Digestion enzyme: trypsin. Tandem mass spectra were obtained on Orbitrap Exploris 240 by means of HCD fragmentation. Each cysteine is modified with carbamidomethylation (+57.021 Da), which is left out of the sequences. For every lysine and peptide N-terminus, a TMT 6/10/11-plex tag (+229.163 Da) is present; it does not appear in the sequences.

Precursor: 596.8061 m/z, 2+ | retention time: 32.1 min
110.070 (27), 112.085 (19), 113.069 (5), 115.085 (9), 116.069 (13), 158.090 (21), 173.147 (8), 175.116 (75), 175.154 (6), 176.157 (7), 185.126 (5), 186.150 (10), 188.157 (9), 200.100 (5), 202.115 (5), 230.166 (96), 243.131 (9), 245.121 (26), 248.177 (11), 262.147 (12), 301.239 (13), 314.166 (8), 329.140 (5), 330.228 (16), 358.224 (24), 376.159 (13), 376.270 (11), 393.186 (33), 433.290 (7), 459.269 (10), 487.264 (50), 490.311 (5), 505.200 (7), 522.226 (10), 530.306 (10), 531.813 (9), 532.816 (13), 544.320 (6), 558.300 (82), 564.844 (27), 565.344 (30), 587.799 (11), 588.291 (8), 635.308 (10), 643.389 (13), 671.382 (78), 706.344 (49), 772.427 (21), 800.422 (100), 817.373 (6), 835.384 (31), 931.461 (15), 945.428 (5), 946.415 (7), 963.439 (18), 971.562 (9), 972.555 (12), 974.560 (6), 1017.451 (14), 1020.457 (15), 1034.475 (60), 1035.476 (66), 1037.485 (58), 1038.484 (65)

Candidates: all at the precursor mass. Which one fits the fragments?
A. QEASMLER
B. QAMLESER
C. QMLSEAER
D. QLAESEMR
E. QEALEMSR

(E)
Count of matched b and y ions: 7 for A, 3 for B, 3 for C, 5 for D and 13 for E.

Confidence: confident
Peak labels:
800.422  b5
230.166  cleaved tag
558.300  b3
671.382  b4
175.116  y1
487.264  b2
706.344  y6
393.186  y3
835.384  y7
245.121  y2-NH3
358.224  b1
158.090  y1-NH3
772.427  a5
112.085  imm(R-NH3)
330.228  a1
931.461  b6
643.389  a4
376.159  y3-NH3
262.147  y2
587.799  parent-H2O++
635.308  y5
459.269  a2
522.226  y4
530.306  a3
243.131  int LE
588.291  parent-NH3++
314.166  int EAL
505.200  y4-NH3
817.373  y7-H2O
185.126  int AL